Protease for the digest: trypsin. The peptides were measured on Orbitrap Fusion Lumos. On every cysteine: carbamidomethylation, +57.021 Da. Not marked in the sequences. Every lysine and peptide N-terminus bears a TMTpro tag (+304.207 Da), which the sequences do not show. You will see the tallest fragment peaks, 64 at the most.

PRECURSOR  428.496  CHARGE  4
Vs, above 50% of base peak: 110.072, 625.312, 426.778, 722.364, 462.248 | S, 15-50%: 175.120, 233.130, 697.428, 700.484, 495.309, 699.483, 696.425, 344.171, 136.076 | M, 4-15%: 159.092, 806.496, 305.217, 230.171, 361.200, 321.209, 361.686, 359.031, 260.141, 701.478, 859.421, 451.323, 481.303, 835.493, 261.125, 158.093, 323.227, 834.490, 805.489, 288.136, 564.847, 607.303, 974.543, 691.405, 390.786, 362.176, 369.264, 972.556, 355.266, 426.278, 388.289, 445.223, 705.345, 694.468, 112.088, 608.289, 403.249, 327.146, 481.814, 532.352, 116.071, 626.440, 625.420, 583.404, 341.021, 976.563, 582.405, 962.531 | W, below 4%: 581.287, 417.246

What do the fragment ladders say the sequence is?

The precursor's neutral mass is 1709.955 Da, given m/z 428.496 and charge 4+.

The y ions, taken from the C-terminus, build up from water plus a proton (19.018):
y1 175.120: +156.102 = R
y2 361.200: +186.080 = W
y3 462.248: +101.048 = T
y4 625.312: +163.064 = Y
y5 722.364: +97.052 = P
y6 859.421: +137.057 = H
Subtracting the last y ion from MH+: 851.54 = a gap that fits D + K(+304.21), after taking off the terminal +304.21 (order open)

Putting the steps together: [851.54]HPYTWR. This is not a full sequence.

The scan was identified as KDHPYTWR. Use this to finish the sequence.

851.54: (+304.21)-K(+304.21)D, 851.536 by calculation
Total: 1709.950 Da calculated, 1709.955 Da from the precursor.

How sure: high
What each peak is: 110.072: imm(H), 112.088: imm(R-NH3), 136.076: imm(Y), 158.093: y1-NH3, 159.092: imm(W), 175.120: y1, 233.130: int PY-CO, 260.141: int TW-CO, 261.125: int PY, 288.136: int TW, 305.217: intact tag, 344.171: y2-NH3, 361.200: y2, 361.686: y5 2+, 369.264: b1 2+, 417.246: b5 3+, 426.778: b2 2+, 445.223: y3-NH3, 462.248: y3, 495.309: b3 2+, 607.303: y4-H2O, 608.289: y4-NH3, 625.312: y4, 705.345: y5-NH3, 722.364: y5, 859.421: y6